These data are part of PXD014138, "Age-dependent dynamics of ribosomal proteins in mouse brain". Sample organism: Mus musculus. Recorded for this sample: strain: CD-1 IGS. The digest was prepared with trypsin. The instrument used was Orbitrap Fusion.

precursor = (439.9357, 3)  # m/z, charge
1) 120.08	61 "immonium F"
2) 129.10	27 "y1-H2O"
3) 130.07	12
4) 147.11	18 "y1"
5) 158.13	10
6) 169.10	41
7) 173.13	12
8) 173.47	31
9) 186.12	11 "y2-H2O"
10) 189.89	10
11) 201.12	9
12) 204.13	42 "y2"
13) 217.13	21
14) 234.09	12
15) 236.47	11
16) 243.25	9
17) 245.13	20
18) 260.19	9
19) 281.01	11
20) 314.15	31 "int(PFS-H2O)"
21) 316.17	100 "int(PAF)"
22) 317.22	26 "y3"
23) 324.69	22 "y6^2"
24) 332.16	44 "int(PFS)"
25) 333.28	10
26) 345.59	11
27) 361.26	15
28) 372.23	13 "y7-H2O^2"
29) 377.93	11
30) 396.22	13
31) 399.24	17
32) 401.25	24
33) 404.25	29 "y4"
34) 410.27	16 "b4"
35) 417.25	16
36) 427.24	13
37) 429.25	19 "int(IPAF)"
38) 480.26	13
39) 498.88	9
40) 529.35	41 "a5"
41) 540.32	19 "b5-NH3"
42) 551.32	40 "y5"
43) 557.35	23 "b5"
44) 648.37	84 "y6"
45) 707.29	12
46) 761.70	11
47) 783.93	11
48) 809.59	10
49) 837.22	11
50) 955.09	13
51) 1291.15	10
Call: KIPAFLPFSIGK
Confidence: very strong
Calculated monoisotopic mass: 1316.7856 Da; Matched intensity: 60%; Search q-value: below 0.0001; Protein: Cytochrome P450 (Cyp2a22, B2RXZ2); Order not fixed by the main ion series: K1-A4